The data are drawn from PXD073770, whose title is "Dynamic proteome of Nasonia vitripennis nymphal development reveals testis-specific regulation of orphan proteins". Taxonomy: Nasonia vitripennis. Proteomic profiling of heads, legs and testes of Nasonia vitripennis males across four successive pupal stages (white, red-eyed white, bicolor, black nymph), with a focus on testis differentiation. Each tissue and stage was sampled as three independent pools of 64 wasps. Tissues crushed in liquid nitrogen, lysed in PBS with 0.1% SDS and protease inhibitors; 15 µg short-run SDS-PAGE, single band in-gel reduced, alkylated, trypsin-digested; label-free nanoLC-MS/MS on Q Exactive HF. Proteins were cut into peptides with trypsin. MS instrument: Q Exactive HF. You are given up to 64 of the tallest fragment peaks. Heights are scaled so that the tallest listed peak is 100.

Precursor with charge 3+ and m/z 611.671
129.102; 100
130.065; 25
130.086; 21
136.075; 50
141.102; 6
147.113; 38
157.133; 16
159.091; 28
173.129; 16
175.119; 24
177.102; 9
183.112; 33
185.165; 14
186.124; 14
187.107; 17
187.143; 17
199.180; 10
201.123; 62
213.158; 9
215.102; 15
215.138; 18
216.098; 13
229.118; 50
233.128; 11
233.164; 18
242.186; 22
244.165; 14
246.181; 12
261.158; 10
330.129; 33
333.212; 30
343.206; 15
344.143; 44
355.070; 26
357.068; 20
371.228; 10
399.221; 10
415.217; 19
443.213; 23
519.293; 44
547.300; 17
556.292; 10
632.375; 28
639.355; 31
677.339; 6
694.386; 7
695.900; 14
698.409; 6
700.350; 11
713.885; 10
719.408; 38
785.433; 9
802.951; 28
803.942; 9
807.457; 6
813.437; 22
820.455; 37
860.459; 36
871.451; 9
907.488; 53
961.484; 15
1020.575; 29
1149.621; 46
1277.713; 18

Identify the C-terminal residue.
K (lysine).

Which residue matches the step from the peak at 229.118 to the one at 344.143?
The difference is 115.025, which corresponds to aspartate (D), residue mass 115.027.

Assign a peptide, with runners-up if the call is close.
LDDVIKELSTSLWSVK
Chance of being right: 0.99

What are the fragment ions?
{"y1-H2O": 129.102, "y1-NH3": 130.086, "y1": 147.113, "immonium W": 159.091, "internal-VI-CO": 185.165, "internal-SV": 187.107, "a2": 201.123, "internal-VI": 213.158, "internal-DV": 215.102, "b2": 229.118, "internal-IK": 242.186, "y2": 246.181, "internal-DDV": 330.129, "y3": 333.212, "b3": 344.143, "internal-IKE": 371.228, "a4": 415.217, "b4": 443.213, "y4": 519.293, "b5": 556.292, "y5": 632.375, "y11²⁺": 639.355, "y12²⁺": 695.900, "y6": 719.408, "y14²⁺": 802.951, "b7": 813.437, "y7": 820.455, "y15²⁺": 860.459, "y8": 907.488, "y9": 1020.575, "y10": 1149.621, "y11": 1277.713}

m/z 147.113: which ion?
The peak at m/z 147.113 belongs to y1, i.e. the last residue (K), charge 1+.

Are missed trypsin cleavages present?
1, namely after K6.

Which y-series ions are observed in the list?
y1, y2, y3, y4, y5, y6, y7, y8, y9, y10, y11, y12, y14 and y15.